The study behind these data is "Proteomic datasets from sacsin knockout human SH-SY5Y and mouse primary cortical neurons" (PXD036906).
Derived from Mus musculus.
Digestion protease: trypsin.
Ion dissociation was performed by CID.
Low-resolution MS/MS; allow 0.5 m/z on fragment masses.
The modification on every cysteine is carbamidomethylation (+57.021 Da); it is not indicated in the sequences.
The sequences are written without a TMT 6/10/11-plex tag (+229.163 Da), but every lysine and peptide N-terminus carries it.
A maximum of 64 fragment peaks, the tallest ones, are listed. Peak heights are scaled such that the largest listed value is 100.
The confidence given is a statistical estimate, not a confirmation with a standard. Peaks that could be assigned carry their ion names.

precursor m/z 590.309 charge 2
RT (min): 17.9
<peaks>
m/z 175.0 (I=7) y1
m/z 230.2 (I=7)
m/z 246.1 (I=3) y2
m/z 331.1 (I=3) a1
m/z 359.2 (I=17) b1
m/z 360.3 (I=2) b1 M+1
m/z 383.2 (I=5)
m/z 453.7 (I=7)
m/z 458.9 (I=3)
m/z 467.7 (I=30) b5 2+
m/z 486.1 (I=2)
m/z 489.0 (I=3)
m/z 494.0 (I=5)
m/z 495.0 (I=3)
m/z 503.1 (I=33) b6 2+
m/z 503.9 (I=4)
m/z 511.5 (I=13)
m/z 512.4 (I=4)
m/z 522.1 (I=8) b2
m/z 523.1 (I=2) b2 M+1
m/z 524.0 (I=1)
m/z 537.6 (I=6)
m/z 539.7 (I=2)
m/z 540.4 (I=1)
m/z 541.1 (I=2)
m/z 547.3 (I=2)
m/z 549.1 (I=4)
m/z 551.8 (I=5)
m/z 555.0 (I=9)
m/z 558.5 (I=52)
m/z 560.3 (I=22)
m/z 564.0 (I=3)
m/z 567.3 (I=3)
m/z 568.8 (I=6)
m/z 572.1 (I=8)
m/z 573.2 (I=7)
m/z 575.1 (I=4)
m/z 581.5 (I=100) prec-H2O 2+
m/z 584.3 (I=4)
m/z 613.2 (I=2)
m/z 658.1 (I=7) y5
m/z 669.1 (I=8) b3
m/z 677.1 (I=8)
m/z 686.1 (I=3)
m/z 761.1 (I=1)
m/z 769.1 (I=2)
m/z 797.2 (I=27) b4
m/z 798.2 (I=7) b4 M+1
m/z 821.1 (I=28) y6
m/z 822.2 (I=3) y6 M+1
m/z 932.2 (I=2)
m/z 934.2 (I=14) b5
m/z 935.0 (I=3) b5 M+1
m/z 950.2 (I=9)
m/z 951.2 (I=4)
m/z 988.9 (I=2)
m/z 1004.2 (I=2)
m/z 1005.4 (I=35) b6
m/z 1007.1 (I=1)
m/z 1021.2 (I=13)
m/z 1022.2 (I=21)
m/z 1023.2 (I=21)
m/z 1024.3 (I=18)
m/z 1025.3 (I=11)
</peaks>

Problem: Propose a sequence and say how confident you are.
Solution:
#1 EYFQHAR | high

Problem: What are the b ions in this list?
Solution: b1, b2, b3, b4, b5 and b6.

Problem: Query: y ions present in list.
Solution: y1, y2, y5 and y6.

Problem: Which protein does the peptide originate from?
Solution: Phytanoyl-CoA hydroxylase-interacting protein (Phyhip, Q8K0S0), residues 147 to 153.

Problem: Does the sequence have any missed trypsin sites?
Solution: It has none.